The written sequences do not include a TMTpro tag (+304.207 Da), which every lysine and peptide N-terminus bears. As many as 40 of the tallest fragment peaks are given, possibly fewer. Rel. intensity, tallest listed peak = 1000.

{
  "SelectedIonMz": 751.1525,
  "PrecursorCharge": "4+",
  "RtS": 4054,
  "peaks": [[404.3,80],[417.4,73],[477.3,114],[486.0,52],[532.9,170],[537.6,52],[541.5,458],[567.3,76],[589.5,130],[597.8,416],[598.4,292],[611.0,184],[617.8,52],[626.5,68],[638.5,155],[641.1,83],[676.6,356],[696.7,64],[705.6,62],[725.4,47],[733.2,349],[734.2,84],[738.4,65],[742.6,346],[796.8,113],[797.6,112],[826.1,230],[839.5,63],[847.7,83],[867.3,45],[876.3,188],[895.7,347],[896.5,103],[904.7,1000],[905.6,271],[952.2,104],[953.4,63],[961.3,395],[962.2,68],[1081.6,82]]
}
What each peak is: y7++ 537.6, y8++ +F 611.0, y9++ +M 676.6, y10++ +I 733.2, y11++ +Q 796.8, y12++ +T 847.7, y13++ +G 876.3, y14++ +G 904.7, y15++ +L 961.3, y15+++ 641.1, b1 +V 404.3, b2 +Y 567.3, b3 +A 638.5, b4 +S 725.4, b5 +N 839.5, b6++ +N 477.3, b7 +Q 1081.6, b7++ 541.5, b11++ 705.6, b13++ +QI 826.1, y14-H2O++ 895.7, y15-H2O++ 952.2
Best match: VYASNNQLGGTQIMFNNGVTHK (99%)
Modifications: only the fixed ones
Elemental formula: C119[13C]14H211N33[15N]4O39S
Precursor mass error: +2.4 ppm
Cleavages seen: 15 of 21
From protein: Acetyl-CoA carboxylase, isoform A (Acc, A1Z784)
Location: 1993-2014
Organism: Drosophila melanogaster
Precursor neutral mass: 3000.581 Da

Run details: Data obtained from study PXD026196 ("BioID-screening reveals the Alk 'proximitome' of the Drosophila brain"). Organism: Drosophila melanogaster. Sample details: material: larval brain; extract: streptavidin pull-down of biotinylated proteins. The sample was digested using trypsin. Acquisition: CID on Orbitrap Fusion Lumos. The fragment scans are low resolution (about ±0.5 m/z).